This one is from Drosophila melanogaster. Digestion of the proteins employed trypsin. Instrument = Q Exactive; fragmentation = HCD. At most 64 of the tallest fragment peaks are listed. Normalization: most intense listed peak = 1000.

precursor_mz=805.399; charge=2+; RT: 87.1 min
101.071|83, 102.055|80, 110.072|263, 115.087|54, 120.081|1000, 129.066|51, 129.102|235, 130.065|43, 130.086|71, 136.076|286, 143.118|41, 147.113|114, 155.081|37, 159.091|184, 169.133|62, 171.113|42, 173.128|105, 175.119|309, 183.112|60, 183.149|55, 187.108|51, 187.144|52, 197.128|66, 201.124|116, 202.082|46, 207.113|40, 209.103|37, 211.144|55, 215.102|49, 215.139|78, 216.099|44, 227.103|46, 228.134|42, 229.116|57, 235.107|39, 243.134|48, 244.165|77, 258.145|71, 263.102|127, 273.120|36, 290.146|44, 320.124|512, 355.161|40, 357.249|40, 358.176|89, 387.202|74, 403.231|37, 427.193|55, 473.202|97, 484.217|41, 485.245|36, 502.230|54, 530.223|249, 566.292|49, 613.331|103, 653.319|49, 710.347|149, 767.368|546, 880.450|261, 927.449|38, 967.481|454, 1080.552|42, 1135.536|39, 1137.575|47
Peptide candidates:
  [-17.0265]-QVFDGLSLGGSYLDR (confident, 99%)
Elemental formula: C72H108N18O24
Organism: Drosophila melanogaster
Precursor neutral mass: 1608.783 Da
Residues whose order the peaks leave open: Q1-F3
Peak labels:
y1	175.119
y2	290.146
y3	403.231
y4	566.292
y5	653.319
y6	710.347
y7	767.368
y8	880.450
y9	967.481
y11	1137.575
b3	358.176
b4	473.202
b5	530.223
y2-NH3	273.120
a2	183.112
a5	502.230
internal GL-CO	143.118
internal GL	171.113
internal LS-CO	173.128
internal LS	201.124
internal GGS	202.082
internal LGG	228.134
internal LD	229.116
internal FD-CO	235.107
internal GLS	258.145
internal FD	263.102
internal FDG	320.124
imm Q	101.071
imm F	120.081
imm Y	136.076